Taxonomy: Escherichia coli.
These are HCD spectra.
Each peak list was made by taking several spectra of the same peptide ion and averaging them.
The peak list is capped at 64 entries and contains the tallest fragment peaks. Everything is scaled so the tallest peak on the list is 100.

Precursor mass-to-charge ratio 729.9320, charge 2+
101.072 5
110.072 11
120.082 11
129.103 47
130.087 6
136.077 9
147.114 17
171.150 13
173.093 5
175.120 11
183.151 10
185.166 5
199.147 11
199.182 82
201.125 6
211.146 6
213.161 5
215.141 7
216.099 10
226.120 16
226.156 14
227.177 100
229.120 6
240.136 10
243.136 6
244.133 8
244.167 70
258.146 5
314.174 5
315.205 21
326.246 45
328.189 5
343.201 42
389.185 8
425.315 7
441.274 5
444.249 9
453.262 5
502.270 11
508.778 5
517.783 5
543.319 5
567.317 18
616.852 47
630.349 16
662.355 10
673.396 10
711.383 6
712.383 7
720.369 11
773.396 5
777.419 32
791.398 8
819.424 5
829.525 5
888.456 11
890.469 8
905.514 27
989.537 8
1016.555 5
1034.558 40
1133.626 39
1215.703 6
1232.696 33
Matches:
#1 LIVVEKFSVEAPK (prob. 99%)
Modifications: none | Chemical formula: C69H115N15O19 | Calculated monoisotopic mass: 1457.8494 Da | Explained intensity: 76% | Bonds covered: 12 of 12 | Protein's organism: Escherichia coli | Residues whose order the peaks leave open: none
Ions assigned: [(147.114, "y1"), (244.167, "y2"), (315.205, "y3"), (444.249, "y4"), (543.319, "y5"), (630.349, "y6"), (777.419, "y7"), (905.514, "y8"), (453.262, "y8++"), (1034.558, "y9"), (517.783, "y9++"), (1133.626, "y10"), (567.317, "y10++"), (1232.696, "y11"), (616.852, "y11++"), (673.396, "y12++"), (227.177, "b2"), (326.246, "b3"), (425.315, "b4"), (829.525, "b7"), (1215.703, "b11"), (129.103, "y1-H2O"), (130.087, "y1-NH3"), (226.156, "y2-H2O"), (1016.555, "y9-H2O"), (508.778, "y9-H2O++"), (199.182, "a2"), (171.150, "internal VV-CO"), (185.166, "internal IV-CO"), (199.147, "internal VV"), (201.125, "internal VE-CO"), (213.161, "internal IV"), (229.120, "internal VE"), (240.136, "internal EK-H2O"), (258.146, "internal EK"), (328.189, "internal VVE"), (441.274, "internal IVVE"), (120.082, "immonium F")]